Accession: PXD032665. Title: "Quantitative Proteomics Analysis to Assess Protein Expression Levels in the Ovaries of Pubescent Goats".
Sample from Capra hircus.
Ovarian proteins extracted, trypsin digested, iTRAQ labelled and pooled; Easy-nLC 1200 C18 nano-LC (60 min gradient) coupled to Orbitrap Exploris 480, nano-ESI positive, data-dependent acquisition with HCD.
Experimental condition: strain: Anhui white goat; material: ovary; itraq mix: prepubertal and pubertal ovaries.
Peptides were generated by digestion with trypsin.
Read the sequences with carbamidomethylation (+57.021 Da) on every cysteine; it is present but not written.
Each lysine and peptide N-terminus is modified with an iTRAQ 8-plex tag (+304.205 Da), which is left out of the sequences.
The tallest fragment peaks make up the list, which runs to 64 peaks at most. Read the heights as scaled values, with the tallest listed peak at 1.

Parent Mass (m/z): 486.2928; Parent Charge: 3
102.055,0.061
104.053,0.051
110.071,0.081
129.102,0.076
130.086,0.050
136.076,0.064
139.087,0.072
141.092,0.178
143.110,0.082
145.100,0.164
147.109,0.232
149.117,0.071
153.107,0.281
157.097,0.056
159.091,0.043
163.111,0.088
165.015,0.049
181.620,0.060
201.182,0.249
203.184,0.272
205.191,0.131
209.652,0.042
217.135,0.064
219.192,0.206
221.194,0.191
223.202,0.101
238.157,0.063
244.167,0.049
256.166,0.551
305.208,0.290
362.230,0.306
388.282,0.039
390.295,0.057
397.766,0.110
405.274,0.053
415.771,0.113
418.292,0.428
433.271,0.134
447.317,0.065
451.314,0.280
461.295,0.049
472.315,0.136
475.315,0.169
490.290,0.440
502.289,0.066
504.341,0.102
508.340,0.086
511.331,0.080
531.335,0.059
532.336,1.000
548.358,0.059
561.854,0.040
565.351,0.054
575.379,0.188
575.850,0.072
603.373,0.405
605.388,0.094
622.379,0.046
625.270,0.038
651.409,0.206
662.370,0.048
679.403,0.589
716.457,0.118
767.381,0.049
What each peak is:
y1	451.314
y2	565.351
y3	622.379
b1	418.292
b2	532.336
b3	679.403
b3-NH3	662.370
a1	390.295
a2	504.341
a3	651.409
intact tag	305.208
Matches:
1) INFVGGNK (prob. 99%)
Chemical formula: C52[13C]14H109N17[15N]2O17
Theoretical neutral mass: 1455.8659 Da
Precursor error: -6.4 ppm
Share of listed intensity explained: 32%
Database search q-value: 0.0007
Measured neutral mass: 1455.857 Da